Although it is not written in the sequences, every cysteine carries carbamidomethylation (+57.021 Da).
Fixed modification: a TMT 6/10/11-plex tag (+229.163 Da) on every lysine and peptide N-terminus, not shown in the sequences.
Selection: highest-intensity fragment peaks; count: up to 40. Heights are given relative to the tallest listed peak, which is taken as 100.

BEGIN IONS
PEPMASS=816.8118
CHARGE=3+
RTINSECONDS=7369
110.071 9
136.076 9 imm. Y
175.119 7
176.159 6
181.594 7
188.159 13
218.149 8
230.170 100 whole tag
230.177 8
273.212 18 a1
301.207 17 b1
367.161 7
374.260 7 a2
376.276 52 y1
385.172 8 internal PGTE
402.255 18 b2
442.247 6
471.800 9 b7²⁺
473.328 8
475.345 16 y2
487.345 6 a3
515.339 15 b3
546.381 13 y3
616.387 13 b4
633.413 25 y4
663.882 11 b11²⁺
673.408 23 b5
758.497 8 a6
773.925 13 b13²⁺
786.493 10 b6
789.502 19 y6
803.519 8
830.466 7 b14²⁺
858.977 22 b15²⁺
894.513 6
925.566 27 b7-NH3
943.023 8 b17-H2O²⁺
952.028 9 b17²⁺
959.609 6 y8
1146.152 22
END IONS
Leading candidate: ATLTGLRPGTEYGIGVSAVK
Certainty: confident, 99%
PTMs: only the fixed ones; Theoretical neutral mass: 2447.4154 Da; Mass error: -0.7 ppm; Bonds covered: 16 of 19; Measured neutral mass: 2447.414 Da

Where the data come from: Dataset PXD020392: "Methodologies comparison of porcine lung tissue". The sample was prepared from Sus scrofa domesticus. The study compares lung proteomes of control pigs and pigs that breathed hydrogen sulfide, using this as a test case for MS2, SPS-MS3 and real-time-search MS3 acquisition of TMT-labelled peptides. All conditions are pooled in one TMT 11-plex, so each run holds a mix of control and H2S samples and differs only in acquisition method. The sample: material: lung tissue; tmt mix: control and hydrogen sulfide inhalation lung samples; fraction: fraction 4. The peptides result from digestion with trypsin. Fragmentation was carried out by HCD, with Orbitrap Fusion Lumos as the instrument.